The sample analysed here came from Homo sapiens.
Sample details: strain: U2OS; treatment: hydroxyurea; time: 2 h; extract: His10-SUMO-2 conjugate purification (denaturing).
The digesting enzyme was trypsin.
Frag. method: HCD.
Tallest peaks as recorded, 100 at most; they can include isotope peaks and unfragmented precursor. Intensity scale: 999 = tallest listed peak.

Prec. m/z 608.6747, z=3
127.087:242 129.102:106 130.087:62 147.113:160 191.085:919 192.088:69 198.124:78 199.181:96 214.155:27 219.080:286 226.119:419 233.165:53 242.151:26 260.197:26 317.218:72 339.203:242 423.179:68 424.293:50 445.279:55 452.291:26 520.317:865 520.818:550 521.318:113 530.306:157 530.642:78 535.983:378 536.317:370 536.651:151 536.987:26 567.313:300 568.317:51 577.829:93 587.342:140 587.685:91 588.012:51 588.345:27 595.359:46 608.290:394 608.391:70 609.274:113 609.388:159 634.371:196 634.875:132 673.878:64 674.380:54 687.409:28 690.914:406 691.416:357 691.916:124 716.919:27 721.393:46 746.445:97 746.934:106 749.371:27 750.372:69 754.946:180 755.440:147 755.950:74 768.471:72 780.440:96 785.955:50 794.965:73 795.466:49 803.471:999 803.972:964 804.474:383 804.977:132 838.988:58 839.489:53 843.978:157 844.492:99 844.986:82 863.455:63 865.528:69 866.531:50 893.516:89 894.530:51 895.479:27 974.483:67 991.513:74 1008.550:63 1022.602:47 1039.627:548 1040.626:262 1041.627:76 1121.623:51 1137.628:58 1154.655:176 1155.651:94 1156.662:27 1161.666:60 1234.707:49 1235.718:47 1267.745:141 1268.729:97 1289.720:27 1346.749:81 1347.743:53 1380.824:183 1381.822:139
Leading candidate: M[Oxidation]APQLIDPVRLEQGIK (prob. 0.99)
Modifications: oxidation on M1
Chemical formula: C80H138N22O24S
Error: +2.6 ppm
Share of listed intensity explained: 75%
Cleavages seen: 12 of 15
Protein match: Zinc finger and BTB domain-containing protein 2 (ZBTB2, Q8N680)
Neutral mass: 1823.002 Da
Interpreted peaks: y1-H2O at 129.102 | y1-NH3 at 130.087 | y1 at 147.113 | a2 at 191.085 | a2 isotope at 192.088 | PQ-CO internal at 198.124 | QL-CO internal at 214.155 | b2 at 219.080 | PQ internal at 226.119 | QL internal at 242.151 | y2 at 260.197 | y3 at 317.218 | PQL internal at 339.203 | y4 at 445.279 | PQLI internal at 452.291 | y9++ at 520.317 | y9++ isotope at 520.818 | y9++ 2nd isotope at 521.318 | y14+++ at 535.983 | y14+++ isotope at 536.317 | y14+++ 2nd isotope at 536.651 | y14+++ 3rd isotope at 536.987 | PQLID internal at 567.313 | PQLID internal isotope at 568.317 | y10++ at 577.829 | precursor-CH4SO+++ at 587.342 | PVRLE internal at 595.359 | y11++ at 634.371 | y11++ isotope at 634.875 | y6 at 687.409 | y12++ at 690.914 | y12++ isotope at 691.416 | y12++ 2nd isotope at 691.916 | b7-CH4SO at 721.393 | y13++ at 754.946 | y14-NH3++ at 794.965 | y14-NH3++ isotope at 795.466 | y14++ at 803.471 | y14++ isotope at 803.972 | y14++ 2nd isotope at 804.474 | y14++ 3rd isotope at 804.977 | y15++ at 838.988 | y15++ isotope at 839.489 | y9-NH3 at 1022.602 | y9 at 1039.627 | y9 isotope at 1040.626 | y9 2nd isotope at 1041.627 | y10 at 1154.655 | y10 isotope at 1155.651 | y10 2nd isotope at 1156.662 | y11 at 1267.745 | y12 at 1380.824 | y12 isotope at 1381.822